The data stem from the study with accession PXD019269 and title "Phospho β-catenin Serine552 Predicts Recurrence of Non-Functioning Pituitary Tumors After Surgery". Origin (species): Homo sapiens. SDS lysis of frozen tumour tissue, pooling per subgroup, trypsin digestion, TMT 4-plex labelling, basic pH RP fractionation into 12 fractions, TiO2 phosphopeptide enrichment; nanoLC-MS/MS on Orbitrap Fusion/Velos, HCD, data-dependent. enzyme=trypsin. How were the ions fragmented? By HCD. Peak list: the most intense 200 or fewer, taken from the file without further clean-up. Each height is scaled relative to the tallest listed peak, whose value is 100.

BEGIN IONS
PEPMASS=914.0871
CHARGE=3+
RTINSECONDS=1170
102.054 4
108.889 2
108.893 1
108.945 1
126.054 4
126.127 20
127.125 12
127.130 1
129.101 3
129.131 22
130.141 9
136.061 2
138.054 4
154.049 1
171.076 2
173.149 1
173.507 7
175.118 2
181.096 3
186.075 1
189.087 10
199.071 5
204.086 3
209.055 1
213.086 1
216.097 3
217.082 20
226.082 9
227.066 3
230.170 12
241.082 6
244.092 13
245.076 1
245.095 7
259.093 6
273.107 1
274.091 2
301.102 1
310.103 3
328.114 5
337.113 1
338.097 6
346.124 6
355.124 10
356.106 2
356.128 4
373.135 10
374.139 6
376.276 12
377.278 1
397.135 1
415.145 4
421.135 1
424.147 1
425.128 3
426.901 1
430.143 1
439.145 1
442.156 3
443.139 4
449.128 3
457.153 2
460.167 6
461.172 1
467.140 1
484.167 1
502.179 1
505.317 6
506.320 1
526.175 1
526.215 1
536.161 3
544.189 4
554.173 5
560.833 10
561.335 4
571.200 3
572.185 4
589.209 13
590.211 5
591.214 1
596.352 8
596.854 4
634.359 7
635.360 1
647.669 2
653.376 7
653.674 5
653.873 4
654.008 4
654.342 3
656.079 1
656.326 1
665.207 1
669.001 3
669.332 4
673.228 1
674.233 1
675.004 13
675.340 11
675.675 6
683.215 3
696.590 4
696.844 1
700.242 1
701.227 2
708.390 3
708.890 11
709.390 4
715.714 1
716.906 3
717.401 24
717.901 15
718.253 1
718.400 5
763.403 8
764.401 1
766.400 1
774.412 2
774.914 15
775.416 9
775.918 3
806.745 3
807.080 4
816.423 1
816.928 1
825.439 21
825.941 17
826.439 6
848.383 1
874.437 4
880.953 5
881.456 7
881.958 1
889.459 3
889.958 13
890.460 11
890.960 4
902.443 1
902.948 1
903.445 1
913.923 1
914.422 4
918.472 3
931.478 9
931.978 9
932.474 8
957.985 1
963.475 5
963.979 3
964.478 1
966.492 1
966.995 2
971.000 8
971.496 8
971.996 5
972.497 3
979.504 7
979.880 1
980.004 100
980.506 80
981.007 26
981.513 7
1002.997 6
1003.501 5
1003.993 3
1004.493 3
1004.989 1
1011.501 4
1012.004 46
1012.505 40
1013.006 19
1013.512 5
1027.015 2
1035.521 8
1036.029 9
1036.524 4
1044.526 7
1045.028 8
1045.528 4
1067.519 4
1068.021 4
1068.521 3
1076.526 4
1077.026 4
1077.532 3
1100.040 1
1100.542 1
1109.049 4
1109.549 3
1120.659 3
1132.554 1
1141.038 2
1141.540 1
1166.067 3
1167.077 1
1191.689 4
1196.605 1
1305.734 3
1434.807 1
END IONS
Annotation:
y1 +K[TMT6plex]: 376.276
y2 +E: 505.317
y3 +E: 634.359
y4 +E: 763.403
y5 +K[TMT6plex]: 1120.659
y5^2+: 560.833
y6 +A: 1191.689
y6^2+: 596.352
y7 +N: 1305.734
y7^2+: 653.376
y8^2+ +Q: 717.401
y9^2+ +D: 774.914
y10^2+ +T: 825.439
y11^2+ +E: 889.958
y12^2+ +M[Oxidation]: 963.475
y13^2+ +P: 1012.004
y14^2+ +E: 1076.526
y15^2+ +E: 1141.038
b2 +SE: 217.082
b3 +E: 346.124
b4 +N: 460.167
b5 +E: 589.209
b6 +E: 718.253
y8-18^2+: 708.390
y8-17^2+: 708.890
y9-17^2+: 766.400
y11-18^2+: 880.953
y12-64^2+: 931.478
y13-64^2+: 980.004
y13-18^2+: 1002.997
y14-64^2+: 1044.526
y14-18^2+: 1067.519
y15-64^2+: 1109.049
b2-18: 199.071
b3-18: 328.114
b4-18: 442.156
b4-17: 443.139
b5-18: 571.200
b5-17: 572.185
b6-18: 700.242
b6-17: 701.227
a2: 189.087
int. EN-28: 216.097
int. EN-18: 226.082
int. EE-18: 241.082
int. EN: 244.092
int. PM[Oxidation]: 245.095
int. EE: 259.093
int. EEN-18: 355.124
int. EPM[Oxidation]-18: 356.128
int. EEN: 373.135
int. EPM[Oxidation]: 374.139
int. EENE: 502.179
int. PM[Oxidation]ETD: 590.211
E immonium: 102.054
intact tag: 230.170
tag reporter: 126.127
tag reporter: 127.125
tag reporter: 127.130
tag reporter: 129.131
tag reporter: 130.141
y1 isotope: 377.278
b4 isotope: 461.172
y2 isotope: 506.320
y5^2+ isotope: 561.335
int. PM[Oxidation]ETD isotope: 591.214
y6^2+ isotope: 596.854
y3 isotope: 635.360
y7^2+ isotope: 653.873
y8-17^2+ isotope: 709.390
y8^2+ isotope: 717.901
y8^2+ 2nd isotope: 718.400
y4 isotope: 764.401
y9^2+ isotope: 775.416
y9^2+ 2nd isotope: 775.918
y10^2+ isotope: 825.941
y10^2+ 2nd isotope: 826.439
y11-18^2+ isotope: 881.456
y11-18^2+ 2nd isotope: 881.958
y11^2+ isotope: 890.460
y11^2+ 2nd isotope: 890.960
y12-64^2+ isotope: 931.978
y12-64^2+ 2nd isotope: 932.474
y12^2+ isotope: 963.979
y12^2+ 2nd isotope: 964.478
y13-64^2+ isotope: 980.506
y13-64^2+ 2nd isotope: 981.007
y13-64^2+ 3rd isotope: 981.513
y13-18^2+ isotope: 1003.501
y13^2+ isotope: 1012.505
y13^2+ 2nd isotope: 1013.006
y13^2+ 3rd isotope: 1013.512
y14-64^2+ isotope: 1045.028
y14-64^2+ 2nd isotope: 1045.528
y14-18^2+ isotope: 1068.021
y14-18^2+ 2nd isotope: 1068.521
y14^2+ isotope: 1077.026
y14^2+ 2nd isotope: 1077.532
y15-64^2+ isotope: 1109.549
y15^2+ isotope: 1141.540
First choice: SEENEEPM[Oxidation]ETDQNAK[TMT6plex]EEEK[TMT6plex]
Match probability: 95%
Modifications: oxidation on M8, a TMT 6/10/11-plex tag on K15 and a TMT 6/10/11-plex tag on K19
Calculated mass: 2739.2435 Da
Intensity explained: 77%
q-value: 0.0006
From protein: Heat shock 70 kDa protein 4 (HSPA4, P34932)
Species: Homo sapiens
Order not fixed by the main ion series: S1-E2